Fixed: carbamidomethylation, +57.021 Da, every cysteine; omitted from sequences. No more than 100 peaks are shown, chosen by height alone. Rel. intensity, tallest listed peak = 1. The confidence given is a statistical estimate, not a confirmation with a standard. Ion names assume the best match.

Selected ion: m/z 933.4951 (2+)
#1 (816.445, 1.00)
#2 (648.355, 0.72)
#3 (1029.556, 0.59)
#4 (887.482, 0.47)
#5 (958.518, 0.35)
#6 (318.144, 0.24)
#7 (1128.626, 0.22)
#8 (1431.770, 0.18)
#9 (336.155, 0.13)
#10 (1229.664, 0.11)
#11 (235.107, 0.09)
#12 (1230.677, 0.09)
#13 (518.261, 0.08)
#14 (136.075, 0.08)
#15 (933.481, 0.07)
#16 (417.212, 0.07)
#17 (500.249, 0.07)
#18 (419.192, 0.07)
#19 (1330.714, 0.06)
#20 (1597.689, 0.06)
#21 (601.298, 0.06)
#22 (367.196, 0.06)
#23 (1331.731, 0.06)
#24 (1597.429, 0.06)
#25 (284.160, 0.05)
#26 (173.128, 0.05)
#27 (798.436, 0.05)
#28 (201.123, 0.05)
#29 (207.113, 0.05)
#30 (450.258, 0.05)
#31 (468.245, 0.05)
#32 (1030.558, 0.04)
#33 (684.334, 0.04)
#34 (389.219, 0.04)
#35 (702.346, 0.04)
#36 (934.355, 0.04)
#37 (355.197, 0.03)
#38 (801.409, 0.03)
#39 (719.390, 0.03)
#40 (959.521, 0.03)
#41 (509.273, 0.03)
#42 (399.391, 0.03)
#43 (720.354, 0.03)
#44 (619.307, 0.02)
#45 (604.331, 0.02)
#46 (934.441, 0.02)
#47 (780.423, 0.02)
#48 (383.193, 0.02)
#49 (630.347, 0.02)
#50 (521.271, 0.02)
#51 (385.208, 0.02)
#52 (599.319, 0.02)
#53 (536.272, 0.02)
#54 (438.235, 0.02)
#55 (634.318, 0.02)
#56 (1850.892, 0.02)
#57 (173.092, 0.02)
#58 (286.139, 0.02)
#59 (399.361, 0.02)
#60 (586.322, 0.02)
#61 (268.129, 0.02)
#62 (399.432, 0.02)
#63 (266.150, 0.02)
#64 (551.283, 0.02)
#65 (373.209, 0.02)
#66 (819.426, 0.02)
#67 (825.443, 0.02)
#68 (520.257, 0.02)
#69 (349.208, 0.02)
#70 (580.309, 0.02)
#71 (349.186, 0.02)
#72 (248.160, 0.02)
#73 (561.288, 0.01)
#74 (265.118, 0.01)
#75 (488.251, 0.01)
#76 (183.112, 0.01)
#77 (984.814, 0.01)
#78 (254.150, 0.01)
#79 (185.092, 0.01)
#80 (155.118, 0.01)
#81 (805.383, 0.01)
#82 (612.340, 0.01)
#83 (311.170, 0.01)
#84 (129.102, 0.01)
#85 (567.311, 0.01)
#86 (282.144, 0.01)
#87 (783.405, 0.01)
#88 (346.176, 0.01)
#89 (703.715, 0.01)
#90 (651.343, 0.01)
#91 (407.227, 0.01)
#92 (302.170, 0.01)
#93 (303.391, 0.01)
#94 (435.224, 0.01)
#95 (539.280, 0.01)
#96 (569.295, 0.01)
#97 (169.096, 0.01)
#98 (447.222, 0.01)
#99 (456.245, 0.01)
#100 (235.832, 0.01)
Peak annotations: y1-H2O+ at 129.102, immonium Y at 136.075, AP internal at 169.096, AT internal at 173.092, TV-CO internal at 173.128, TV-H2O internal at 183.112, TV internal at 201.123, a2+ at 207.113, b2+ at 235.107, y2+ at 248.160, PAP internal at 266.150, TVT-H2O internal at 284.160, TVT internal at 302.170, AAAP internal at 311.170, b3-H2O+ at 318.144, b3+ at 336.155, y3+ at 349.208, PAPT internal at 367.196, ATVT internal at 373.209, a4+ at 407.227, b4-H2O+ at 417.212, b4+ at 435.224, y4+ at 450.258, PAPTT internal at 468.245, b5-H2O+ at 518.261, b5+ at 536.272, PAPTTT internal at 569.295, b6-H2O+ at 619.307, y6-H2O+ at 630.347, y6+ at 648.355, y7+ at 719.390, b7-H2O+ at 720.354, y8-H2O+ at 798.436, y8+ at 816.445, b8-H2O+ at 819.426, y9+ at 887.482, y10+ at 958.518, y10+ isotope at 959.521, y11+ at 1029.556, y11+ isotope at 1030.558, y12+ at 1128.626, y13+ at 1229.664, y13+ isotope at 1230.677, y14+ at 1330.714, y15+ at 1431.770
Likeliest peptide: YATVTTTVAAAPAPTTTTK - confident
Modifications: none | Formula: C82H136N20O29 | Error: -1.4 ppm | Matched intensity: 79% | Cleavages seen: 15 of 18 | Protein match: 60S acidic ribosomal protein P0 (C4PZS5) | Position in protein: 275-293 | Organism: Schistosoma mansoni | Neutral mass: 1864.976 Da | Order not shown by the fragments: Y1-A2, P14-T15, T18-K19

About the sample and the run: Biological source: Schistosoma mansoni. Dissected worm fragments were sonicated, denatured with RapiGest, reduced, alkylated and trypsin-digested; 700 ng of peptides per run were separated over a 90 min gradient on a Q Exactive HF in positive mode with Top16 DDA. Sample details: material: esophageal fragment of adult worm; time: adult, 45 days after mouse infection. Digestion protease: trypsin. Data acquired on Q Exactive HF.